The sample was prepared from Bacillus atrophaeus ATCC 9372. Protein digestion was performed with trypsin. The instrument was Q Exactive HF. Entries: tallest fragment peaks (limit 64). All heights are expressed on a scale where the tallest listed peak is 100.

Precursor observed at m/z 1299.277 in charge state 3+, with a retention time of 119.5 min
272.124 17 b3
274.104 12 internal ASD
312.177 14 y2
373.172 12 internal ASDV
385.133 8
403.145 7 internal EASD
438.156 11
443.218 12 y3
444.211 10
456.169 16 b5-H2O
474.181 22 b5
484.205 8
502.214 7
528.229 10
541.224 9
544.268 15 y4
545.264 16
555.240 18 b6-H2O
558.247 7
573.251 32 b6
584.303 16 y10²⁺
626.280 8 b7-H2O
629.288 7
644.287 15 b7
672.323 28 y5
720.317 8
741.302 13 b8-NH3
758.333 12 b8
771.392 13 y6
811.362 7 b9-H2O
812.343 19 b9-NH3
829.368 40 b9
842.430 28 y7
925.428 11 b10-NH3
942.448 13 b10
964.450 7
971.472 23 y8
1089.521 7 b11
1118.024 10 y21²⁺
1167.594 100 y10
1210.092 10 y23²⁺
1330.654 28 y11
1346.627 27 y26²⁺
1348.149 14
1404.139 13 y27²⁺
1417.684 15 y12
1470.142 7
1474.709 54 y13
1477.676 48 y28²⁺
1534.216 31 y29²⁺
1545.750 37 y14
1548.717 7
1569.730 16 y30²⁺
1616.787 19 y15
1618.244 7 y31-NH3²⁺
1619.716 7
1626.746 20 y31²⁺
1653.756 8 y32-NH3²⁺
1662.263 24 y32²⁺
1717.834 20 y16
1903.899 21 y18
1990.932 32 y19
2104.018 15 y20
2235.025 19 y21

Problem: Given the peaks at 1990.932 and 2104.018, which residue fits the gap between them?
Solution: The two peaks differ by 113.086; this matches leucine or isoleucine (L/I), residue mass 113.084.

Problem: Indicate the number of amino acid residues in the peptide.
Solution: The peptide is 38 residues long.

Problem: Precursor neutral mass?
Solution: Subtract 1.00728 from the m/z and multiply the result by 3: 3894.809 Da.

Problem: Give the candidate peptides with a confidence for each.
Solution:
#1 AEASDVANAIFDGTDAIMLSGETAAGSYPVEAVQTMHR, high

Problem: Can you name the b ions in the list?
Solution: b3, b5, b6, b7, b8, b9, b10 and b11.

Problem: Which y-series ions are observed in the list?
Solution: y2, y3, y4, y5, y6, y7, y8, y10, y11, y12, y13, y14, y15, y16, y18, y19, y20, y21, y23, y26, y27, y28, y29, y30, y31 and y32.